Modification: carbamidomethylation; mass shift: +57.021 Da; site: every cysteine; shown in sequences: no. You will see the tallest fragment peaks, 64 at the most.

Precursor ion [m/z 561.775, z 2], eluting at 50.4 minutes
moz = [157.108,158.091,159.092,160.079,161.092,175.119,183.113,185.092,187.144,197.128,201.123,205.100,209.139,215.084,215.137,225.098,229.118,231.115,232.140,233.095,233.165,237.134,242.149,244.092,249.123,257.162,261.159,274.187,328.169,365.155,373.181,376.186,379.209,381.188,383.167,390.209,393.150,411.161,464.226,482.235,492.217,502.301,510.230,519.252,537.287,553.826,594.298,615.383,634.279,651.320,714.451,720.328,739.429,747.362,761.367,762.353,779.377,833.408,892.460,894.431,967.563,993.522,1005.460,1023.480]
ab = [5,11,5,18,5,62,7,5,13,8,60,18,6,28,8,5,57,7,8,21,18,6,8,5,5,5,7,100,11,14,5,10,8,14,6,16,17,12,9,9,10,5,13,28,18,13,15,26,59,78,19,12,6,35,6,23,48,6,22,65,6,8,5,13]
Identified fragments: 175.12 is y1 | 390.21 is y3 | 519.25 is y4 | 634.28 is y5 | 747.36 is y6 | 894.43 is y7 | 1023.48 is y8 | 229.12 is b2 | 376.19 is b3 | 157.11 is y1-H2O | 158.09 is y1-NH3 | 373.18 is y3-NH3 | 1005.46 is y8-H2O | 201.12 is a2
Top hit: VEFLDESQR (prob. 99%)
Modifications: none
Chemical formula: C48H75N13O18
Theoretical neutral mass: 1121.5353 Da
Backbone bonds with an ion: 7 of 8
Precursor neutral mass: 1121.535 Da

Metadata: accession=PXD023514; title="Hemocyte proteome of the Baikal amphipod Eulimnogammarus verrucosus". Hemocyte protein extracted in Tris buffer with PMSF and protease inhibitors (with or without 0.2% SDS), TCA/acetone precipitation, trypsin digestion, ZipTip desalting, 120 min LC gradient on Q Exactive Orbitrap. The sample: organism: Eulimnogammarus verrucosus; material: hemocytes. The proteins underwent trypsin digestion. Data were collected on Q Exactive.